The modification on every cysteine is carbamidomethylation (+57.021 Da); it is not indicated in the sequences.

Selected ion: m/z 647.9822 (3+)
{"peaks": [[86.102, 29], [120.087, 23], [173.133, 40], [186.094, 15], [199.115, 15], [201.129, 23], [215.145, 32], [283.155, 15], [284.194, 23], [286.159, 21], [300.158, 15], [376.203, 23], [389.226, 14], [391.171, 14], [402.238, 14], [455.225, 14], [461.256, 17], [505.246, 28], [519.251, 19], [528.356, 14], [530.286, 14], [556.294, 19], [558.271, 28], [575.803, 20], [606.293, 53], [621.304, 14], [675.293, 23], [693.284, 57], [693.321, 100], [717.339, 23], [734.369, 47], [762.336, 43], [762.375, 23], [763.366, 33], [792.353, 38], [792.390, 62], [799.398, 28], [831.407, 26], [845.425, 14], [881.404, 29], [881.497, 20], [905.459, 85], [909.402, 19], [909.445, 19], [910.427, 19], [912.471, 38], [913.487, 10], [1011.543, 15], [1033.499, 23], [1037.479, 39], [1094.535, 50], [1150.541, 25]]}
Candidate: RGQFCIFQLVSTESNR
Match confidence: 0.90
Not ruled out: nothing close
PTMs: only the fixed ones
Chemical formula: C83H132N26O26S
Calculated mass: 1940.9527 Da
Precursor mass error: -14.4 ppm
Cleavages seen: 8 of 15
Source protein: Nuclear pore complex protein Nup160 (NUP160, Q12769)
Protein positions: 365-380
Measured neutral mass: 1940.925 Da
Fragment annotation: 376.203: y3 +SNR, 505.246: y4 +E, 606.293: y5 +T, 693.321: y6 +S, 792.390: y7 +V, 905.459: y8 +L, 762.375: b6, 909.445: b7 +F, 455.225: b7²⁺, 1037.479: b8 +Q, 519.251: b8²⁺, 575.803: b9²⁺ +L, 675.293: y6-H2O

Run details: Sample from Homo sapiens. Sample conditions: strain: induced pluripotent stem cell line 606A1, passage 46; material: cell lysate. For digestion, trypsin was used. Instrument of acquisition: TripleTOF 5600.